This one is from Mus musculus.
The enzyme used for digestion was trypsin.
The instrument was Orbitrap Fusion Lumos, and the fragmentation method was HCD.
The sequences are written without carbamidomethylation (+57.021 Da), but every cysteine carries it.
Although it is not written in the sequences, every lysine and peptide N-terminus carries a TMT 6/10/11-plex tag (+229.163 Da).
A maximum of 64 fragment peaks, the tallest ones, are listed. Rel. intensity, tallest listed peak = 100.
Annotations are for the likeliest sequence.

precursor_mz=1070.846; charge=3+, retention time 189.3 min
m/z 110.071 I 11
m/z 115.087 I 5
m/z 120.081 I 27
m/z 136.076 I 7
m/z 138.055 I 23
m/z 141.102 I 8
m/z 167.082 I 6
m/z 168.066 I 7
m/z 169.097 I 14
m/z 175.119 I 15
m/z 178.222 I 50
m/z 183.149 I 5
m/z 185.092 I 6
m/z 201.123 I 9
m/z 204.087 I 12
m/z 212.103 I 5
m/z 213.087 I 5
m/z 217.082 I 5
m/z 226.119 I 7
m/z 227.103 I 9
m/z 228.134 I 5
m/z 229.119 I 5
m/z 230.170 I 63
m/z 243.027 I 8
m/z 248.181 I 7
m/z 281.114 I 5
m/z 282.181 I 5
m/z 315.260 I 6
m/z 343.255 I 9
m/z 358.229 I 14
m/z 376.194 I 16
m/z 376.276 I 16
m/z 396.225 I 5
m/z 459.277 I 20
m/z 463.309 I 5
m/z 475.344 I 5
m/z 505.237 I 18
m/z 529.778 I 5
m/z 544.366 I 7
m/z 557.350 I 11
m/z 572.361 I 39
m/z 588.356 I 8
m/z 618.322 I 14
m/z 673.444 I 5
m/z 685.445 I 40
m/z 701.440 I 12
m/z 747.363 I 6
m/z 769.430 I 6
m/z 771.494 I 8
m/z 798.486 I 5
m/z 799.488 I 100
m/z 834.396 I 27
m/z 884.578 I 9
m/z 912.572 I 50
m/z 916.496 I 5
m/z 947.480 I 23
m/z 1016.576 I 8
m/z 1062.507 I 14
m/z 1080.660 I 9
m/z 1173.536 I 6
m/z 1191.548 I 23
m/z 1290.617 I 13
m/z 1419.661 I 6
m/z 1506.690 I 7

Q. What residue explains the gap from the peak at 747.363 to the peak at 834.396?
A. The interval measures 87.033 and matches serine (S), residue mass 87.032.

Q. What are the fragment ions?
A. 175.12 -> y(1) +R, 376.19 -> y(3) +SN, 505.24 -> y(4) +E, 618.32 -> y(5) +I, 747.36 -> y(6) +E, 834.40 -> y(7) +S, 947.48 -> y(8) +I, 1062.51 -> y(9) +D, 1191.55 -> y(10) +E, 1290.62 -> y(11) +V, 1419.66 -> y(12) +E, 1506.69 -> y(13) +S, 358.23 -> b(1) +Q, 459.28 -> b(2) +T, 572.36 -> b(3) +L, 685.45 -> b(4) +I, 799.49 -> b(5) +N, 912.57 -> b(6) +I, 1080.66 -> b(8) +PA, 1173.54 -> y(10)-18, 544.37 -> a(3), 771.49 -> a(5), 884.58 -> a(6), 141.10 -> internal-PA-28, 169.10 -> internal-PA, 201.12 -> internal-IS, 217.08 -> internal-SE, 228.13 -> internal-IN, 229.12 -> internal-EV, 282.18 -> internal-IPA, 396.23 -> internal-NIPA, 230.17 -> intact tag

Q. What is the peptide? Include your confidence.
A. QTLINIPALNDS[Phospho]DSEVEDISEIESNR
Reliability: 90%
Alternatives: QTLINIPALNDSDS[Phospho]EVEDISEIESNR - 5%

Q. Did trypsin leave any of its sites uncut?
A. No missed sites.

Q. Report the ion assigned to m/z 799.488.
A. At m/z 799.488: b(5), corresponding to the first 5 residues (QTLIN), charge 1+.